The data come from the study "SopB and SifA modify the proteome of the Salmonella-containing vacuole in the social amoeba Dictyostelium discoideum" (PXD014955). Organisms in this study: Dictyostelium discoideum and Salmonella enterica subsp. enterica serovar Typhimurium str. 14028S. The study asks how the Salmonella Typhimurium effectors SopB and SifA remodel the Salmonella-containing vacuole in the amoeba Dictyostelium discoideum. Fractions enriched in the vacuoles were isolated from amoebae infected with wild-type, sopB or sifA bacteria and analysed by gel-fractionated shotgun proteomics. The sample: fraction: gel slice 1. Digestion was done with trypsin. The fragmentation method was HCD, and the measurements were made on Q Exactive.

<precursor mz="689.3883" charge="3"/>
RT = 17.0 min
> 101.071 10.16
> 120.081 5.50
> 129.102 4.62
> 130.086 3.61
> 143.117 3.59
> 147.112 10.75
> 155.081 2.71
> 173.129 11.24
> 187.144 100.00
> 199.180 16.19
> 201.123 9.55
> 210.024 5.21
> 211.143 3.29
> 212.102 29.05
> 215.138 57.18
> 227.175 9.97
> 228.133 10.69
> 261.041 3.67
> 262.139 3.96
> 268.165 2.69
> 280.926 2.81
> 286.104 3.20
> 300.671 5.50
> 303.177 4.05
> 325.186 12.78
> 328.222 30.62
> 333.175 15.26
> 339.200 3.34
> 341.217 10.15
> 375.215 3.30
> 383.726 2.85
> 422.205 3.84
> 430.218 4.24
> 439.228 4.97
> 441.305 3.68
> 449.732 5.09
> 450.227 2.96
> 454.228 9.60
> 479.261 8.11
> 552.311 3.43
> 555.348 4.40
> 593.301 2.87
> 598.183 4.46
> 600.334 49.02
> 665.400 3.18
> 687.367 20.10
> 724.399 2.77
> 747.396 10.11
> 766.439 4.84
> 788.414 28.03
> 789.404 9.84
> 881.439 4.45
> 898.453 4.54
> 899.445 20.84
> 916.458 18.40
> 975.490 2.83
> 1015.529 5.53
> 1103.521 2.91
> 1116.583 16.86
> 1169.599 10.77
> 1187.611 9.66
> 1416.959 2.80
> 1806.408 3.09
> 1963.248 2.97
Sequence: TILINPNIATVQTSPGLADK - 99%
Formula: C91H156N24O30
Calculated mass: 2065.1419 Da
Mass error: +0.6 ppm
Protein: Multifunctional protein pyr1-3 (pyr1-3, P20054)
Residues: 441-460
Measured neutral mass: 2065.143 Da
Stretches of unproven order: T1-I2, P6-N7, P15-L17
Annotation:
- 101.071: Q immonium
- 129.102: y1-H2O
- 130.086: y1-NH3
- 147.112: y1
- 155.081: int PG
- 173.129: int TV-CO
- 187.144: a2
- 199.180: int IL-CO
- 201.123: int TV
- 212.102: int NP
- 215.138: b2
- 227.175: int IL
- 228.133: int IN
- 262.139: y2
- 268.165: int PGL
- 300.671: y6(2+)
- 325.186: int INP
- 328.222: b3
- 333.175: y3
- 339.200: int PGLA
- 341.217: int LIN
- 439.228: int INPN
- 441.305: b4
- 449.732: y9-H2O(2+)
- 450.227: y9-NH3(2+)
- 454.228: int PGLAD
- 555.348: b5
- 600.334: y6
- 687.367: y7
- 747.396: y15-H2O(2+)
- 766.439: b7
- 788.414: y8
- 898.453: y9-H2O
- 899.445: y9-NH3
- 916.458: y9
- 1015.529: y10
- 1116.583: y11
- 1169.599: y12-H2O
- 1187.611: y12